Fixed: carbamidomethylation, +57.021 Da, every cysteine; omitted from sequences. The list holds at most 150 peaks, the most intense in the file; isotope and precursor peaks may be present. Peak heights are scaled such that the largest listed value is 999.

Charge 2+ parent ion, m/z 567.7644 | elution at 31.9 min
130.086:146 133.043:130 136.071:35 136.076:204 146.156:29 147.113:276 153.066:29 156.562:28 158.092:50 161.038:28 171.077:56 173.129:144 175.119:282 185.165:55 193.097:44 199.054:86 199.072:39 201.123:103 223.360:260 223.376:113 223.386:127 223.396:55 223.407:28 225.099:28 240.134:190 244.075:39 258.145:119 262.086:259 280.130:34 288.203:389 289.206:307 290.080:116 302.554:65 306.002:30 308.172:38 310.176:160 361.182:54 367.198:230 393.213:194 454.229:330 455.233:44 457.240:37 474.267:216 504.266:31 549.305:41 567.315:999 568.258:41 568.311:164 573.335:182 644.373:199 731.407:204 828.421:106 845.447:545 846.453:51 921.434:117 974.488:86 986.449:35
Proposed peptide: CENSAVLGER (very strong, 99%)
Mods: only the fixed ones | Chemical formula: C44H75N15O18S | Monoisotopic mass: 1133.5135 Da | Error: +0.6 ppm | Protein match: Pyruvate kinase (KK1_037836, A0A151RE65) | Position in protein: 164-173 | Species: Cajanus cajan | Neutral mass: 1133.514 Da | Order not shown by the fragments: G8-E9
Ions assigned: y8 at 845.447, y1 at 175.119, a2 at 262.086, y4 at 474.267, y7 at 731.407, y6 at 644.373, SAV-H2O internal at 240.134, y5 at 573.335, a1 at 133.043, SAV internal at 258.145, b2 at 290.080, y8-NH3 at 828.421, y9 at 974.488, y3 at 361.182, y8 13C at 846.453, y1-NH3 at 158.092, y4-NH3 at 457.240

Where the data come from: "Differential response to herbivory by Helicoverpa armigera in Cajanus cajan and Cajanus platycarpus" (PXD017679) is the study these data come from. Sample organism: Cajanus cajan. Enzymatic digestion was performed using trypsin. The measurements were made on Q Exactive HF.